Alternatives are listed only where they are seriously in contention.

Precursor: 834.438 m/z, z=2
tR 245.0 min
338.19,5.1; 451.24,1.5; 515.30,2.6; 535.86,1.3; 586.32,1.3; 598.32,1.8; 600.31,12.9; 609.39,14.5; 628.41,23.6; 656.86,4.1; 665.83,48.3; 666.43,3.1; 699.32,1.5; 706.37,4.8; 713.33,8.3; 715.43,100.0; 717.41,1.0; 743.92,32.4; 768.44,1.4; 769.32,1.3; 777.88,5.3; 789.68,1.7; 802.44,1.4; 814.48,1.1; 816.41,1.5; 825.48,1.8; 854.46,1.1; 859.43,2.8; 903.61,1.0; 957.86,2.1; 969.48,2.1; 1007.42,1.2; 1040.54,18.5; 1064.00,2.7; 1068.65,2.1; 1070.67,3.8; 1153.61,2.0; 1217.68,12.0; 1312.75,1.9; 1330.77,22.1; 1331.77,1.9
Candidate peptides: {"[+229.1629]-DGLLPEDTFIVGY": "almost certain, 99%"}
Elemental formula: C75[13C]4H119N14[15N]O24 | Calculated mass: 1666.8657 Da | Protein: Glucose-6-phosphate 1-dehydrogenase (G6pdx, P05370) | Order taken from the database: D1-L3, P5-D7, V11-Y13
Peak identities: 338.19 (y3), 451.24 (y4), 515.30 (b3), 598.32 (y5), 600.31 (a4), 628.41 (b4), 969.48 (b7), 1040.54 (y9), 1070.67 (b8), 1217.68 (b9), 1312.75 (b10-H2O), 1330.77 (b10), 1331.77 (b10 M+1)

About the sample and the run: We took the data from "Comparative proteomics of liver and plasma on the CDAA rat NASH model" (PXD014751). The sample was taken from Rattus norvegicus. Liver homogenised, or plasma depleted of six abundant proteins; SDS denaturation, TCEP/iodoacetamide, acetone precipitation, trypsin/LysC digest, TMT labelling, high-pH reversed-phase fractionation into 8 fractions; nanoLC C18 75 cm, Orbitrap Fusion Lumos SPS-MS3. Sample details: strain: Han Wistar (RjHan:WI); time: 12 weeks on diet; diet: CDAA and CSAA animals mixed in one TMT plex. The protein sample was treated with trypsin for digestion. MS instrument: Orbitrap Fusion Lumos | fragmentation: CID. Fragment masses are of low resolution, good to about 0.5 m/z.